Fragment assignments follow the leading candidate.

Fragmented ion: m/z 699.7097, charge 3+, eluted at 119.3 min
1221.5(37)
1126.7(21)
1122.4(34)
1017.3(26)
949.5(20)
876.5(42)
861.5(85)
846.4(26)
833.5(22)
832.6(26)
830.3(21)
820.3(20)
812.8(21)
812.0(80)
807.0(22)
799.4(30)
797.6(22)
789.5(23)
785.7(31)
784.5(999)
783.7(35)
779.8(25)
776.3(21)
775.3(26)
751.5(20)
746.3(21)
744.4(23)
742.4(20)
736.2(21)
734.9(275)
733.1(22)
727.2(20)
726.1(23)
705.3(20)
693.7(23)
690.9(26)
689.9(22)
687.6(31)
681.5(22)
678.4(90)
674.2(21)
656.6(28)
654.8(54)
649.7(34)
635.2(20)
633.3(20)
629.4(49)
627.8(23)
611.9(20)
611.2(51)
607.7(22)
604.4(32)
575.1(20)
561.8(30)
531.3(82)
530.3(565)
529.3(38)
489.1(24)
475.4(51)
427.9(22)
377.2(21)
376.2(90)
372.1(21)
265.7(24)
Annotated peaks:
784.5 → b(13)^2
530.3 → y(3)
734.9 → b(12)^2
376.2 → y(1)
678.4 → b(11)^2
861.5 → b(15)^2
629.4 → y(4)
799.4 → y(6)
377.2 → y(1)+i
742.4 → y(5)
Top candidate: (+229.16)-EGDEDNQPLAGLVPGK(+229.16)
Confidence: 99%
Mods: a TMT 6/10/11-plex tag on the N-terminus and a TMT 6/10/11-plex tag on K16; Chemical formula: C85[13C]8H151N21[15N]2O31; Calculated monoisotopic mass: 2096.1155 Da; Error: -3.9 ppm; Matched intensity: 59%; Backbone bonds with an ion: 5 of 15; Protein: Protein PALS1 (PALS1, Q8N3R9); Protein positions: 395-410; Species: Homo sapiens; Order not fixed by the main ion series: E1-A10, P14-G15

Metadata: The sample material stems from Homo sapiens. The study engineers an Fc-based transport vehicle binding CD98hc (SLC3A2) to carry antibodies across the blood-brain barrier, and characterises its kinetics and biodistribution in knock-in mice and cynomolgus monkeys. These runs are TMT-multiplexed proteomics of isolated brain vessels (capillaries), likely used to profile membrane transporter targets such as CD98hc at the blood-brain barrier. The runs are two TMT sets, each split into 8 high-pH fractions. Digestion protease: trypsin. How were the spectra acquired? On Orbitrap Fusion, using CID. Low-resolution MS/MS; allow 0.5 m/z on fragment masses.